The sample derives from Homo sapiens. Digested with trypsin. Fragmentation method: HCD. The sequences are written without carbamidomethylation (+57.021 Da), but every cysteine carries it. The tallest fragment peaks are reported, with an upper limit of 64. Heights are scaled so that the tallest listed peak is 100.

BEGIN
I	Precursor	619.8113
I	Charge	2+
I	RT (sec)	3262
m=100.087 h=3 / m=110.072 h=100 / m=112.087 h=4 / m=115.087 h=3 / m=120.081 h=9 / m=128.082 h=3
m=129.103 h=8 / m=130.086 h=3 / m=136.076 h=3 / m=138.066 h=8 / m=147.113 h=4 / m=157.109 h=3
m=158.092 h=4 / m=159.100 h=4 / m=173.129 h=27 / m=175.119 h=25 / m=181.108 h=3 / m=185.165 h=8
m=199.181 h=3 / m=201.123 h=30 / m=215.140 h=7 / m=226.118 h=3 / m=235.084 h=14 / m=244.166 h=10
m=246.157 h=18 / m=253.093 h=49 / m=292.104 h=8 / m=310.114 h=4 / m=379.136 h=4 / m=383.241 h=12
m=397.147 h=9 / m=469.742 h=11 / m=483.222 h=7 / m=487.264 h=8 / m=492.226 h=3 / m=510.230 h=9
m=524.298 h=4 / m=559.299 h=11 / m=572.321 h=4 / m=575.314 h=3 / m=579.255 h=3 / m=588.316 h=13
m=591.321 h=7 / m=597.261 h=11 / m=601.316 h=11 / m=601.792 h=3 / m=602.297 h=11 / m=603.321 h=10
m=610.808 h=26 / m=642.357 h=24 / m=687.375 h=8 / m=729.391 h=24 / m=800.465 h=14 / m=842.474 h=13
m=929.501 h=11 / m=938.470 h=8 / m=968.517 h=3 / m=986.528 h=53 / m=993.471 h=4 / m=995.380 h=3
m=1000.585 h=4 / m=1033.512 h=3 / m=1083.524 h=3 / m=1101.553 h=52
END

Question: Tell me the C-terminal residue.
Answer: Arginine, i.e. R.

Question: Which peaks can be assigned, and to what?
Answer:
y1: 175.119
y2: 246.157
y6: 642.357
y7: 729.391
y8: 842.474
y9: 929.501
y10: 986.528
y11: 1101.553
b2: 253.093
b3: 310.114
b4: 397.147
b5: 510.230
b6: 597.261
b10: 993.471
y1-H2O: 157.109
y1-NH3: 158.092
y10-H2O: 968.517
b2-H2O: 235.084
b3-H2O: 292.104
b4-H2O: 379.136
b6-H2O: 579.255
p-H2O(2+): 610.808
internal SL-CO: 173.129
internal SL: 201.123
immonium H: 110.072
immonium R-NH3: 112.087

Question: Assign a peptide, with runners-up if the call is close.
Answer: HN[Deamidated]GSLSPGLEAR, probability 99%